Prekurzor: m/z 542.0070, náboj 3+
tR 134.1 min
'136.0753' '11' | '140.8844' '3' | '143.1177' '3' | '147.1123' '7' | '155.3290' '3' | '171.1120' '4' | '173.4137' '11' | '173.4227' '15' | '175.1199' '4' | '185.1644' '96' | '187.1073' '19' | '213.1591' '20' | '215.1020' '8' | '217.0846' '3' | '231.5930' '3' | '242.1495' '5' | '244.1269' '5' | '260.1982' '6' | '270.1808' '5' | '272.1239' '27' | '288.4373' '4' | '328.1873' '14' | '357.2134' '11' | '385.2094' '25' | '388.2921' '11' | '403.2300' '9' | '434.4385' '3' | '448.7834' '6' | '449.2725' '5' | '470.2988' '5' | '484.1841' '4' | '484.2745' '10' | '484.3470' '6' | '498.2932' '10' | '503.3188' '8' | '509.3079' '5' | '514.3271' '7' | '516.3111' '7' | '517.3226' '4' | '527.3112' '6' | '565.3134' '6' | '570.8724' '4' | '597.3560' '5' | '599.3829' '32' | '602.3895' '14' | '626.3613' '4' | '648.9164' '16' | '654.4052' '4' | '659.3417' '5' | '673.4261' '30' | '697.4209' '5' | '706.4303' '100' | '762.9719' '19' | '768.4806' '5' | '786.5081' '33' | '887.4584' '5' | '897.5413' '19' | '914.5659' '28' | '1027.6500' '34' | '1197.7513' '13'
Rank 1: VIDVGLLQLAVDKLK - 0.99
Molecular formula: C75H134N18O21
Monoisotopic mass: 1622.9971 Da
Error: +1.3 ppm
Bonds covered: 14 of 14
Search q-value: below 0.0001
Precursor neutral mass: 1622.999 Da
Residues whose order the peaks leave open: none
Identified fragments:
* 143.1177 = int. GL-CO
* 147.1123 = y1
* 171.1120 = int. GL
* 185.1644 = a2
* 187.1073 = int. DV-CO
* 213.1591 = b2
* 215.1020 = int. DV
* 242.1495 = int. LQ
* 244.1269 = int. DK
* 260.1982 = y2
* 270.1808 = int. VGL
* 272.1239 = int. DVG
* 328.1873 = b3
* 357.2134 = int. DKL
* 385.2094 = int. IDVG
* 388.2921 = y3
* 448.7834 = y8-H2O 2+
* 449.2725 = y8-NH3 2+
* 484.2745 = b5
* 503.3188 = y4
* 514.3271 = y9 2+
* 570.8724 = y10 2+
* 597.3560 = b6
* 599.3829 = y11 2+
* 602.3895 = y5
* 648.9164 = y12 2+
* 673.4261 = y6
* 697.4209 = y13-H2O 2+
* 706.4303 = y13 2+
* 762.9719 = y14 2+
* 786.5081 = y7
* 897.5413 = y8-NH3
* 914.5659 = y8
* 1027.6500 = y9
* 1197.7513 = y11

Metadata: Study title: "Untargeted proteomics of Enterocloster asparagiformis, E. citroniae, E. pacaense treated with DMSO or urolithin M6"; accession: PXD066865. Sample details: material: cell lysate; treatment: vehicle (DMSO); time: 4 h. Enzyme: trypsin. These spectra were measured on Orbitrap Fusion.